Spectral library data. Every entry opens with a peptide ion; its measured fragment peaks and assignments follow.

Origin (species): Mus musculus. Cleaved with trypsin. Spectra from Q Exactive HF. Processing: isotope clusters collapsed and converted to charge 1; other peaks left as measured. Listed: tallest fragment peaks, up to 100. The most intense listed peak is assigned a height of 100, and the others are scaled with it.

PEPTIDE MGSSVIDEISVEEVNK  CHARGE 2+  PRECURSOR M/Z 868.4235
147.1128:4.22 = y_1;
159.1127:4.26 = int. SV-CO;
185.1651:1.32;
187.1075:4.17 = int. SV;
189.0692:9.29 = b_2;
201.1229:1.59 = int. IS;
214.0819:2.06;
226.1182:2.27;
229.1184:2.87 = int. ID;
231.1154:1.74;
232.1402:1.63;
240.1705:1.46;
243.1157:1.06;
244.1290:3.56 = y_2-NH3;
245.0768:1.76 = int. DE;
256.1287:6.18;
258.0902:9.76 = b_3-H2O;
261.1554:19.91 = y_2;
276.1008:10.31 = b_3;
278.1130:3.22;
282.1807:2.00;
285.1557:2.80;
313.1501:10.33;
327.1115:10.31;
330.1473:3.88;
331.1602:6.40 = int. GSSV;
345.1224:17.29 = b_4-H2O;
357.1594:6.04;
358.1602:9.79 = int. IDE;
360.2237:14.38 = y_3;
363.1332:6.62 = b_4;
368.1924:2.95;
369.1767:3.30;
386.2027:2.29;
399.1692:4.38;
416.1962:14.22;
417.1779:1.22;
426.1798:11.41;
434.2064:15.42 = a_5;
444.1902:32.28 = b_5-H2O;
444.2449:2.89;
457.2282:1.21 = int. VIDE;
462.2012:9.71 = b_5;
471.2472:1.61 = int. IDEI;
489.2656:16.64 = y_4;
512.2532:3.31;
526.2493:7.73;
532.2404:1.17;
544.2643:1.62;
547.2910:3.93 = a_6;
557.2744:9.52 = b_6-H2O;
575.2880:1.85 = b_6;
600.2982:1.67 = y_5-H2O;
618.3086:16.17 = y_5;
657.3443:2.69;
673.3007:2.85;
687.3199:1.02;
687.3766:1.54;
688.2621:1.02;
690.3133:1.56 = b_7;
717.3774:12.38 = y_6;
784.3328:1.54;
786.3923:2.84 = y_7-H2O;
801.3409:5.48 = b_8-H2O;
804.4089:47.71 = y_7;
819.3571:4.46 = b_8;
901.4180:1.63;
915.4337:1.63;
917.4925:24.56 = y_8;
925.4256:6.01;
932.4370:3.24 = b_9;
1005.4847:1.48;
1014.4962:1.01;
1016.5146:1.40;
1024.4932:3.45;
1028.5221:1.31 = y_9-H2O;
1046.5334:29.44 = y_9;
1120.5148:2.79;
1161.5627:91.46 = y_10;
1179.5753:1.43;
1187.5610:11.62;
1274.6472:100.00 = y_11;
1373.7148:14.56 = y_12;
1460.7489:8.72 = y_13;
1547.7758:1.13 = y_14;
1605.8007:1.01;
1717.8265:6.11;
1735.8448:6.70 = p
Probability correct: 0.99

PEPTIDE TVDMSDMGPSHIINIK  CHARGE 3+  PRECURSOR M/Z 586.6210
143.1177:1.54;
147.1127:10.58 = y_1;
155.0815:1.79 = int. GP;
155.1178:1.43;
159.0806:3.40;
159.0921:1.85;
171.0762:5.67;
173.0550:1.81;
173.0920:1.04;
173.1286:100.00 = a_2;
175.1189:5.29;
183.1128:2.62 = b_2-H2O;
185.0917:2.13 = int. PS;
187.0715:1.04;
197.1283:2.07;
199.0720:1.19;
199.1805:3.74 = int. II-CO;
200.1393:1.66 = int. IN-CO;
201.1234:34.25 = b_2;
213.0868:2.39;
215.0847:3.35;
215.1393:3.28;
217.1351:1.06;
219.0799:18.63 = int. MS;
227.1025:1.76;
227.1748:1.70 = int. II;
228.1341:1.02 = int. IN;
229.1183:15.69;
233.0956:3.93;
233.1647:18.13;
233.9948:1.01;
244.1656:8.48 = y_4^2;
247.0750:8.12 = int. DM;
260.1968:3.60 = y_2;
261.1579:2.69;
302.0988:2.89;
304.0956:2.02 = int. DMG;
314.1165:7.45;
314.1345:3.94;
316.1503:10.22 = b_3;
324.1456:1.32;
332.1266:1.50;
334.1065:6.54 = int. DMS;
339.2034:1.98;
374.2397:6.24 = y_3;
414.2694:2.11;
417.1831:1.21;
425.1835:1.31;
432.9108:3.27;
435.2366:1.27 = int. PSHI;
443.1955:7.18;
449.1342:8.54 = int. DMSD;
452.2691:1.37 = y_8-H2O^2;
460.2887:1.93;
461.2076:1.94;
487.3232:7.80 = y_4;
489.7905:2.64 = y_9^2;
490.2944:3.11 = y_9^2 M+1;
493.2055:1.28;
495.2543:1.36;
501.9737:1.34;
504.1770:1.24;
525.7445:1.20;
542.8234:3.33;
580.3080:2.62;
599.3515:36.04;
600.4052:3.46 = y_5;
612.8246:1.47 = y_11^2;
629.3774:2.84;
649.8640:7.34;
679.3779:13.53;
712.4348:5.65;
736.3969:14.62;
737.4636:1.48 = y_6;
744.4053:7.06;
765.8466:3.69;
800.9931:1.48;
813.4855:10.85;
822.3846:2.42;
867.4385:23.69;
910.4519:3.10;
911.4578:3.23;
921.5514:20.17 = y_8;
944.5242:6.27;
958.5394:2.46;
978.5737:24.80 = y_9;
983.5896:1.88;
996.4886:1.48;
1057.6085:1.76;
1109.6127:20.62 = y_10;
1184.5038:3.37;
1296.7164:13.15;
1298.5518:1.97;
1311.6755:24.27 = y_12;
1442.7122:3.45 = y_13;
1506.8352:1.51;
1521.2231:1.60;
1557.7411:49.76 = y_14;
1756.8481:8.53
Probability correct: 0.99

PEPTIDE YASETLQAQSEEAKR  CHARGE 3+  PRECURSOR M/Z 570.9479
147.1130:2.17;
149.0234:1.94;
159.0765:1.75 = int. AS;
162.0916:2.23;
171.0767:1.18;
175.1191:15.82 = y_1;
183.0766:1.24;
187.1445:9.78 = int. TL-CO;
189.0874:7.29 = int. SE-CO;
199.0716:1.25 = int. SE-H2O;
199.1808:2.09;
200.1031:2.03 = int. QA;
204.1347:1.33;
207.1131:94.34 = a_2;
215.1392:7.28 = int. TL;
217.0822:20.10 = int. SE;
225.1235:1.10;
226.1185:1.17;
235.1080:33.33 = b_2;
241.0812:1.12;
242.1502:6.48 = int. LQ;
244.1290:1.18;
270.1093:2.60;
300.1191:16.14 = int. SET-H2O;
303.2141:2.38 = y_2;
304.1297:2.55 = b_3-H2O;
311.1351:1.17;
318.1299:20.08 = int. SET;
322.1408:2.01 = b_3;
325.1869:1.36 = int. TLQ-H2O;
343.1978:7.28 = int. TLQ;
351.2030:1.16;
371.1562:1.59;
374.2511:6.65 = y_3;
413.2030:7.17;
415.7060:2.07 = y_7-NH3^2;
431.2142:3.29 = int. SETL;
449.2444:4.17;
465.2466:1.52;
484.2419:4.46;
503.2932:11.22 = y_4;
506.2492:1.12;
506.7393:1.15;
507.2473:1.51;
513.7779:1.55;
514.7603:9.16 = y_9-H2O^2;
534.2214:4.49 = b_5-H2O;
549.6281:1.85;
552.2311:1.77 = b_5;
561.2691:2.57;
562.2836:1.09;
612.3007:1.02;
613.3015:1.12;
630.3127:1.12;
632.3372:14.29 = y_5;
647.3040:1.26 = b_6-H2O;
660.7589:1.03;
677.7558:1.35;
683.3394:1.45;
686.3506:1.32 = y_12-H2O^2;
701.3597:1.31 = y_6-H2O;
719.3690:58.20 = y_6;
729.4500:1.10;
760.4173:1.72;
767.3989:1.01;
775.3837:3.83;
812.3838:1.09;
829.4100:2.07 = y_7-H2O;
830.4081:6.06 = y_7-NH3;
847.4274:37.55 = y_7;
854.4895:6.72;
883.4318:3.12;
895.4698:6.79;
900.4527:1.74 = y_8-H2O;
901.4400:4.76 = y_8-NH3;
918.4645:92.53 = y_8;
929.4839:6.38;
1012.4675:1.47;
1029.4991:25.78 = y_9-NH3;
1046.5247:67.14 = y_9;
1159.6086:36.62 = y_10;
1168.4672:1.32;
1243.6384:6.17 = y_11-NH3;
1260.6578:57.86 = y_11;
1389.6986:12.49 = y_12;
1458.7167:16.04 = y_13-H2O;
1476.7307:100.00 = y_13;
1529.7533:12.95 = y_14-H2O;
1547.7665:36.16 = y_14;
1568.6125:1.10;
1710.8529:19.45
Probability correct: 0.99

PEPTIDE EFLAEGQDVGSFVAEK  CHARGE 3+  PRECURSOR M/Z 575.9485
143.1178:5.94;
147.1129:4.31 = y_1;
149.0236:1.58;
153.1021:1.08;
157.1336:5.64;
159.0770:1.56;
159.0921:1.20;
171.1129:6.45;
175.1191:8.91;
177.1028:2.06;
183.7772:1.03;
185.1285:2.53;
186.0875:2.10;
187.1077:1.51;
191.1178:3.82;
197.1282:2.59;
201.0871:5.51;
201.1059:5.58;
201.1238:1.08;
211.1443:1.91;
213.1603:1.41;
215.1394:4.22;
219.1128:6.90;
221.1284:3.59;
227.1020:1.52;
228.1344:3.40;
229.1002:2.42;
230.0811:8.78;
231.1127:2.82;
235.1081:1.09;
238.7444:1.10;
240.1707:5.19;
243.1344:1.66;
244.0932:2.68;
244.1663:1.32;
246.8759:1.39;
249.1235:7.32 = a_2;
249.1598:3.85;
258.1448:3.50 = y_2-H2O;
276.1552:3.62 = y_2;
277.1186:9.30 = b_2;
284.0882:2.41;
296.1965:2.02;
300.1553:6.74 = int. VAE;
301.1141:3.71 = int. GQD;
304.1613:2.50;
311.1060:2.13;
344.1964:1.26;
347.1921:6.67 = y_3;
348.1558:1.97;
360.6691:7.94;
372.1912:14.95 = b_3-H2O;
390.2035:3.37 = b_3;
404.3173:1.17;
405.1784:1.23;
412.1464:3.34;
413.2395:1.61;
419.1920:1.43;
443.2291:6.20 = b_4-H2O;
446.2618:2.57 = y_4;
462.2421:1.23;
474.7166:1.91;
492.2936:1.60;
501.1943:1.85;
502.2512:9.11;
542.3302:3.10;
564.3083:1.49;
566.8016:1.61;
591.2867:1.53;
601.3237:1.76;
621.2911:1.96;
625.2591:7.50;
674.3456:1.97;
681.3914:2.32;
693.4113:9.23;
720.3297:27.76;
732.4012:4.96;
737.3850:57.32 = y_7;
768.3553:1.96;
777.3875:1.49;
803.4400:2.53;
820.4786:1.47;
826.4466:4.80;
836.4536:3.55 = y_8;
839.3911:16.96;
851.4279:1.40;
874.4985:1.61;
920.5554:16.36;
932.4861:3.00;
934.8381:1.44;
948.4232:5.66;
951.4807:5.48 = y_9;
976.4747:1.37;
1004.5392:1.51;
1034.5997:11.69;
1076.5764:1.49;
1149.6265:100.00;
1272.7249:9.13;
1498.8950:12.67
Probability correct: 0.99